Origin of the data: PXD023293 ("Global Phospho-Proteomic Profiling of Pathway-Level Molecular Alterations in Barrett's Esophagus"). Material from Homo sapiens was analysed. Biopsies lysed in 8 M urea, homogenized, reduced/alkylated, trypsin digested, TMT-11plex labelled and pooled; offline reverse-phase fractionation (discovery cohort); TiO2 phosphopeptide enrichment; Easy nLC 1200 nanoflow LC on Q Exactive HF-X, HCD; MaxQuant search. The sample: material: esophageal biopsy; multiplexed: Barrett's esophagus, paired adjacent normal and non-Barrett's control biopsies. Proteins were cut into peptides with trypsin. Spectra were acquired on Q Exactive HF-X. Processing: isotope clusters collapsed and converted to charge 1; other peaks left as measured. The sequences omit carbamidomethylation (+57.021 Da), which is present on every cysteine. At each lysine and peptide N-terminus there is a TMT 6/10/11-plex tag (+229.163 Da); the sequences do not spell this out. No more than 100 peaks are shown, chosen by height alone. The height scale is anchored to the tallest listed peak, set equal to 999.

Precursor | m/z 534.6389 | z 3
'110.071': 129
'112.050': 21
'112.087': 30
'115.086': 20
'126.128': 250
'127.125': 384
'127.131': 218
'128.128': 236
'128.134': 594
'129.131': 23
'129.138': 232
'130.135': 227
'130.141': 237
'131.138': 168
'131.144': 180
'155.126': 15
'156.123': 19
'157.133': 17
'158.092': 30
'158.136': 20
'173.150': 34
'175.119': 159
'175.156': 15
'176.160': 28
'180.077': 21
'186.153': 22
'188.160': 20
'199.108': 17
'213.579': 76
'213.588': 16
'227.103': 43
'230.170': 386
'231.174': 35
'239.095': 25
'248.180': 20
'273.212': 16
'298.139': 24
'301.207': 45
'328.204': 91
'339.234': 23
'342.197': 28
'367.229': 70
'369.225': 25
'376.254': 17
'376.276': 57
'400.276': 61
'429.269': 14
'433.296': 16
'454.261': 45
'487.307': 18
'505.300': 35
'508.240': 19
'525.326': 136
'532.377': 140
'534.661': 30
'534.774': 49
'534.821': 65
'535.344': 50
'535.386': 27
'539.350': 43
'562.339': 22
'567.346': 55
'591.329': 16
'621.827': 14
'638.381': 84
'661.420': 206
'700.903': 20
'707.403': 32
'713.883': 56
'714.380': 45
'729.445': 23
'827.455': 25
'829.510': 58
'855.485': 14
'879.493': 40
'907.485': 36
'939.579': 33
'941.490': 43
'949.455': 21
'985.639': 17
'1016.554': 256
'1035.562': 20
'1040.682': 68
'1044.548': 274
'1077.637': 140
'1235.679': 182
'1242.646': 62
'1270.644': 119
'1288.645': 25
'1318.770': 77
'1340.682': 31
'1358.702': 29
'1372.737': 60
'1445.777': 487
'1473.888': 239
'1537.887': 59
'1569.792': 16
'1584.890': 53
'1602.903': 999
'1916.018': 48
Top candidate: HSLASTDEKR
Confidence: 99%
Modified residues: only the fixed ones | Intensity explained: 48% | Bonds covered: 7 of 9 | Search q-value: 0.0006 | Source protein: Prolow-density lipoprotein receptor-related protein 1 (LRP1, Q07954) | Residues: 4519-4528 | Protein's organism: Homo sapiens | Observed mass: 1600.895 Da
Ions assigned:
110.071 → imm(H)
112.087 → imm(R-NH3)
126.128 → reporter ion
127.125 → reporter ion
127.131 → reporter ion
128.128 → reporter ion
128.134 → reporter ion
129.131 → reporter ion
129.138 → reporter ion
130.135 → reporter ion
130.141 → reporter ion
131.138 → reporter ion
131.144 → reporter ion
158.092 → y1-NH3
175.119 → y1
230.170 → whole tag
231.174 → whole tag+i
339.234 → a1
367.229 → b1
454.261 → b2
532.377 → y2
539.350 → a3
567.346 → b3
638.381 → b4
661.420 → y3
707.403 → b5-H2O
941.490 → b7
1035.562 → y7
1235.679 → y9